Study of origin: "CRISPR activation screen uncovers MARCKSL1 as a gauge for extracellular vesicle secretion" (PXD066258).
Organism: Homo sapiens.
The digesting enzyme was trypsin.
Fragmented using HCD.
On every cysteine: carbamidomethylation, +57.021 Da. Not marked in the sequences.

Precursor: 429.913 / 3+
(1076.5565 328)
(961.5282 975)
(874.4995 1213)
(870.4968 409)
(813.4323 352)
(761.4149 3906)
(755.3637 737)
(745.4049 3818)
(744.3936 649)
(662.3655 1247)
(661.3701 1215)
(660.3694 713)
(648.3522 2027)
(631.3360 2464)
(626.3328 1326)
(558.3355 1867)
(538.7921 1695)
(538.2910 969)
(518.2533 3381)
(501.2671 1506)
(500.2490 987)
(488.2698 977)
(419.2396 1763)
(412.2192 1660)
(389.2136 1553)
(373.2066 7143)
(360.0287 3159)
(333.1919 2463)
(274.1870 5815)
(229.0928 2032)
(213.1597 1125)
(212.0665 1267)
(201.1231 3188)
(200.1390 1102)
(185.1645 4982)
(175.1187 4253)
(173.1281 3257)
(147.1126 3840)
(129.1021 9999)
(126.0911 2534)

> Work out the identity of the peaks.
y1-H2O (129.1021); y1 (147.1126); a2 (185.1645); b2 (213.1597); y9++ (538.2910); y5 (660.3694); y6-NH3 (744.3936); y6 (761.4149); y7 (874.4995); y8 (961.5282)

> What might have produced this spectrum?
VLNSLTQQEKK
Confidence in the match: 99%

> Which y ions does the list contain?
y1, y5, y6, y7, y8 and y9.

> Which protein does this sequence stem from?
Golgi-specific brefeldin A-resistance guanine nucleotide exchange factor 1 (GBF1, Q92538), residues 597 to 607.

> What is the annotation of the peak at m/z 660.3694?
It is y5 at m/z 660.3694: the last 5 residues (QQEKK), charge 1+.